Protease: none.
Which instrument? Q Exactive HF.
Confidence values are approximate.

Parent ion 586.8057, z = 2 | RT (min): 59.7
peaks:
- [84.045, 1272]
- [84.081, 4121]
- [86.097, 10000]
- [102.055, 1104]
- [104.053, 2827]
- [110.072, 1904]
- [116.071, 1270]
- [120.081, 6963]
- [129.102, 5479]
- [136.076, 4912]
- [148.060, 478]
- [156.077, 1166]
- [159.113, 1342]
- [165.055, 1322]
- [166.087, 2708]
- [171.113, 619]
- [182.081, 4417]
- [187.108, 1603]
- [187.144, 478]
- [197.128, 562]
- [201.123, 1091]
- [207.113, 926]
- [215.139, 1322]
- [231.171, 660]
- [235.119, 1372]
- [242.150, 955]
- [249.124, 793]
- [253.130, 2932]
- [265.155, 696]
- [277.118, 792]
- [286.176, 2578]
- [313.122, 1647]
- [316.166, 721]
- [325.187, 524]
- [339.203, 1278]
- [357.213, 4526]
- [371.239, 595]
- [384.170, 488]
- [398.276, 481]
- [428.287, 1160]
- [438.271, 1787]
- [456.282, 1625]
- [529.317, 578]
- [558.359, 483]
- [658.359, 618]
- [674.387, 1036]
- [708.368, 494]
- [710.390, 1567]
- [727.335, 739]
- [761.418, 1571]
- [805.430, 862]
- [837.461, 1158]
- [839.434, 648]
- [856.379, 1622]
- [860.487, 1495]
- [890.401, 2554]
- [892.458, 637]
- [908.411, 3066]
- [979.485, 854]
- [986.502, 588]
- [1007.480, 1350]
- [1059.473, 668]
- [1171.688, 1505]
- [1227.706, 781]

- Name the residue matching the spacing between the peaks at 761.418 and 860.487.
  The separation is 99.069, consistent with valine (V) at residue mass 99.068.

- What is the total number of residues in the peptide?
  Peptide length = 10 residues.

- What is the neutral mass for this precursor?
  The neutral mass is 1171.597 Da, from (m/z − 1.00728) × 2.

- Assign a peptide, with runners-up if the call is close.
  {"VSFEGKIVMY": "99%"}

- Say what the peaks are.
  182.08 y1; 313.12 y2; 710.39 y6; 839.43 y7; 986.50 y8; 187.11 b2; 761.42 b7; 860.49 b8; 316.17 b3-H2O; 159.11 a2; 398.28 GKIV internal; 84.05 E-H2O immonium; 84.08 K-NH3 immonium; 86.10 L/I immonium; 102.06 E immonium; 104.05 M immonium; 120.08 F immonium; 136.08 Y immonium

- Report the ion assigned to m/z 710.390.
  You are looking at y6 at m/z 710.390, which corresponds to the last 6 residues (GKIVMY), charge 1+.

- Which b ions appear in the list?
  b2, b7 and b8.

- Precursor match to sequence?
  A theoretical m/z of 586.8046 puts the error at +1.8 ppm.